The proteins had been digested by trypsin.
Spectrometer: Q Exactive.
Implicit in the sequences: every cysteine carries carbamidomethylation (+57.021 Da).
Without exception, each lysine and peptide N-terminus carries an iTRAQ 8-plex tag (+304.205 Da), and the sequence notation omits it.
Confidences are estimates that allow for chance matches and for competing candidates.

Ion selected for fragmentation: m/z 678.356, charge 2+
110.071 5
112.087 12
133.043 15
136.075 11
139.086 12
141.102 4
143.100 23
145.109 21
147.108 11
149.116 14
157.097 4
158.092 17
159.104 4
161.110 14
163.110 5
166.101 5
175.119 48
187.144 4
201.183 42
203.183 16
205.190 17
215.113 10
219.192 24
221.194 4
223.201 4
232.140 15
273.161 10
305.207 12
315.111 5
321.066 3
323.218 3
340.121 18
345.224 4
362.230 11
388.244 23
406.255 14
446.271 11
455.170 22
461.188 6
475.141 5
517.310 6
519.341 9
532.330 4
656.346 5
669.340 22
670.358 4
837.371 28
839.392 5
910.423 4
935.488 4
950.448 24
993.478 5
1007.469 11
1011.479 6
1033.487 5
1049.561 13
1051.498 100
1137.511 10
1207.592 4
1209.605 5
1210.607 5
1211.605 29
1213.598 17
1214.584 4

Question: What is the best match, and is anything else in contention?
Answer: TLCCATIGR, high, 99%

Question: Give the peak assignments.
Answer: 175.12 = y1; 232.14 = y2; 345.22 = y3; 446.27 = y4; 517.31 = y5; 837.37 = y7; 950.45 = y8; 406.26 = b1; 519.34 = b2; 839.39 = b4; 1011.48 = b6; 158.09 = y1-NH3; 215.11 = y2-NH3; 993.48 = b6-H2O; 669.34 = precursor-H2O 2+; 112.09 = R-NH3 immonium; 133.04 = C(cam) immonium

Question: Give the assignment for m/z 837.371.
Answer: m/z 837.371 corresponds to y7, i.e. the last 7 residues (CCATIGR), charge 1+.

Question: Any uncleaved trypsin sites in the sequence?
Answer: No.

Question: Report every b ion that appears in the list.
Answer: b1, b2, b4 and b6.